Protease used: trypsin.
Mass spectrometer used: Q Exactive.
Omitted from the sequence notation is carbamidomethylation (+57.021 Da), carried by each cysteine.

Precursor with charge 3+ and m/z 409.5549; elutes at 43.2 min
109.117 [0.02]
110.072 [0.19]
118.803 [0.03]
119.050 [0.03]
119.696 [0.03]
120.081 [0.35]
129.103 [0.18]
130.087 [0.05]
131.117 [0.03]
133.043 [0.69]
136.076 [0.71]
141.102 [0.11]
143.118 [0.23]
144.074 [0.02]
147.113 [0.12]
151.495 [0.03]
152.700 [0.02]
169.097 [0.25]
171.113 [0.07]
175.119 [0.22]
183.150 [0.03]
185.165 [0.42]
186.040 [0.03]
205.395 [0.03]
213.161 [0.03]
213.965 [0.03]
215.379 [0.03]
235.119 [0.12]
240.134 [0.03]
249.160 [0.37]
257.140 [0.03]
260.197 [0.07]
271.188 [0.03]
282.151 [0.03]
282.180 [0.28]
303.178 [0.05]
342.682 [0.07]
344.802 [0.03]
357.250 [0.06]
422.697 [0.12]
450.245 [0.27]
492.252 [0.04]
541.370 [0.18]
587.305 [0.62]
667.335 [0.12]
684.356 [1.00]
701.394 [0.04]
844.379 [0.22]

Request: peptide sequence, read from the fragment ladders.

The precursor is at m/z 409.5549, its charge is 3+, and its neutral mass is 1225.643 Da.

The y-ion series, read from the C-terminus, with a start of 19.018 (water plus a proton):
y1 175.119: +156.101 = R
y2 303.178: +128.059 = Q
y3 450.245: +147.067 = F
y4 587.305: +137.060 = H
y5 684.356: +97.051 = P
y6 844.379: +160.023 = C(+57.02)
Remaining mass between the last y ion and MH+: 382.27 = unidentified residues

Sequence with mass gaps: <382.27>CPHFQR.

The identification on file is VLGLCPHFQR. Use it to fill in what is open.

The gap of 382.27 is VLGL, calculated 382.258.
The whole peptide comes to 1225.639 Da, against 1225.643 measured.

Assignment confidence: 99%
Peak labels:
110.072,imm H
120.081,imm F
133.043,imm C(cam)
143.118,int(LG-CO)
171.113,int(LG)
175.119,y_1
185.165,a_2
213.161,b_2
235.119,int(PH)
303.178,y_2
342.682,y_5(2+)
422.697,y_6(2+)
450.245,y_3
587.305,y_4
667.335,y_5-NH3
684.356,y_5
844.379,y_6